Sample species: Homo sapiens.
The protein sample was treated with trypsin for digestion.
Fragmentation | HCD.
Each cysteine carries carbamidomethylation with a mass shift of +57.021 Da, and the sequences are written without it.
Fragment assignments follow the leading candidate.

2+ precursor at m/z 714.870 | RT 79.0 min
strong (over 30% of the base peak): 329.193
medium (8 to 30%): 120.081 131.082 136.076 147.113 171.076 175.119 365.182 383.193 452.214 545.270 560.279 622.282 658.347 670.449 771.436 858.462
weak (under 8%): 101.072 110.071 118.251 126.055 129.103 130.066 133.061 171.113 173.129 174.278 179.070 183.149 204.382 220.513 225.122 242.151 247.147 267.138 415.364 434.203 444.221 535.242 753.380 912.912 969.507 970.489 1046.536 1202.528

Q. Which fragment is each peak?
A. 175.12 y1, 329.19 y3, 444.22 y4, 545.27 y5, 658.35 y6, 771.44 y7, 858.46 y8, 1046.54 y10, 225.12 b2, 383.19 b4, 365.18 b4-H2O, 452.21 b5-H2O, 753.38 b8-H2O, 171.11 internal LG, 101.07 imm Q

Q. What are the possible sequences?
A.
* (pyro)-QLGTSTSILTDPGR [high, 99%]